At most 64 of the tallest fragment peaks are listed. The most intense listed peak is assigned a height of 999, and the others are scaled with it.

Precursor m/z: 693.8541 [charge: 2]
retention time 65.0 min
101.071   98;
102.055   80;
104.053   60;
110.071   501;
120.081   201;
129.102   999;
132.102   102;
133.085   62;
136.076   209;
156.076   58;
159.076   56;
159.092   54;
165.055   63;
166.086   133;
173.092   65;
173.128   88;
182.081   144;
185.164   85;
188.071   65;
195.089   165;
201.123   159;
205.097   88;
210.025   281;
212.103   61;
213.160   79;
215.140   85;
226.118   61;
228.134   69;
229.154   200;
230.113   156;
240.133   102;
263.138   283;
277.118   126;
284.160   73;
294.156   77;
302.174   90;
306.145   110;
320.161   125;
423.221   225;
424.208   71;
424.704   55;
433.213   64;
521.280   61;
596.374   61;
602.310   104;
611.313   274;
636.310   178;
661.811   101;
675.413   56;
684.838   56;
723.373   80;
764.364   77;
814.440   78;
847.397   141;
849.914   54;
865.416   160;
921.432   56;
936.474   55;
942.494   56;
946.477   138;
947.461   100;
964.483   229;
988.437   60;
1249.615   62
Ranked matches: {"HGVNLDQTVKEF": 0.99}
Elemental formula: C61H95N17O20; Calculated mass: 1385.6939 Da; Error: -0.2 ppm; Explained intensity: 39%; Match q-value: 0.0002; Source protein: UPF0538 protein C2orf76 (C2orf76, Q3KRA6); Location: 27-38; Protein's organism: Homo sapiens; Precursor neutral mass: 1385.694 Da; Residues whose order the peaks leave open: H1-G2, N4-L5, K10-E11
Marked peaks: 101.071 (Imm-Q); 102.055 (Imm-E); 110.071 (Imm-H); 120.081 (Imm-F); 166.086 (y1); 195.089 (b2); 277.118 (y2-H2O); 294.156 (b3); 423.221 (y3); 424.208 (b8-H2O^2); 433.213 (b8^2); 521.280 (b5); 602.310 (b11-H2O^2); 611.313 (b11^2); 636.310 (b6); 764.364 (b7); 847.397 (b8-H2O); 865.416 (b8); 946.477 (b9-H2O); 947.461 (b9-NH3); 964.483 (b9)

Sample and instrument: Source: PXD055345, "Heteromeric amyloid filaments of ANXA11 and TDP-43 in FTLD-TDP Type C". The analysed material came from Homo sapiens. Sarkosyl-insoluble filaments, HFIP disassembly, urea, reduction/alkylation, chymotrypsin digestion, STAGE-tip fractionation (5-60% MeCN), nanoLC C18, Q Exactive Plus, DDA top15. Sample details: material: prefrontal cortex, sarkosyl-insoluble filament extract; clinical group: FTLD-TDP type C; extract: sarkosyl-insoluble, chymotrypsin digest; fraction: 2. Digestion enzyme: chymotrypsin. The peptide ions were fragmented by HCD; the mass spectrometer was Q Exactive Plus.